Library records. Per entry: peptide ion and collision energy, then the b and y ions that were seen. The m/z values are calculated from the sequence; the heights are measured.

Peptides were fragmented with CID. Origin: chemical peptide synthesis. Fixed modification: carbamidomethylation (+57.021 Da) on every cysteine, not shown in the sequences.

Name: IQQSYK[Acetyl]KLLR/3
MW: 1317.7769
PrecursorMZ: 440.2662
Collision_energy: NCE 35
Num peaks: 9
242.150 13 b2
350.247 2 y5²⁺
370.208 2 b3
401.287 2 y3
431.779 2 y6²⁺
475.295 14 y7²⁺
529.382 2 y4
539.324 100 y8²⁺
603.354 36 y9²⁺

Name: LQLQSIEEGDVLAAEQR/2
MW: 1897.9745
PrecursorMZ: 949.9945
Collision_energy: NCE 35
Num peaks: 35
303.178 5 y2
355.234 6 b3
432.220 14 y3
451.241 2 y8²⁺
483.293 8 b4
503.257 22 y4
544.273 3 y10²⁺
570.325 8 b5
574.294 47 y5
608.794 3 y11²⁺
665.336 12 y12²⁺
683.409 17 b6
687.378 28 y6
708.852 4 y13²⁺
772.881 21 y14²⁺
786.447 32 y7
812.451 10 b7
829.423 100 y15²⁺
893.453 15 y16²⁺
901.474 22 y8
941.494 47 b8
958.495 41 y9
998.515 3 b9
1087.538 52 y10
1113.542 11 b10
1212.611 17 b11
1216.580 99 y11
1325.695 26 b12
1329.664 24 y12
1396.732 17 b13
1416.697 40 y13
1467.769 15 b14
1544.755 4 y14
1596.812 7 b15
1657.839 3 y15

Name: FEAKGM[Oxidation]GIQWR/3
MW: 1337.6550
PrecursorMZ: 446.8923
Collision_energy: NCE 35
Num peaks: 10
277.118 20 b2
361.198 4 y2
425.710 13 b8²⁺
489.257 21 y3
496.261 4 y8²⁺
531.779 100 y9²⁺
596.301 21 y10²⁺
659.362 2 y5
737.329 1 b7
863.419 2 y7

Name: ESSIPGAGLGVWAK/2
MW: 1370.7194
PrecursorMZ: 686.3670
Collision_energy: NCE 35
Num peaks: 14
304.114 3 b3
404.229 3 y3
417.198 7 b4
478.272 27 y10²⁺
534.814 2 y11²⁺
560.319 3 y5
642.309 1 b7
730.425 7 y7
801.462 1 y8
812.415 1 b9
858.483 3 y9
955.536 100 y10
968.505 2 b11
1155.652 1 y12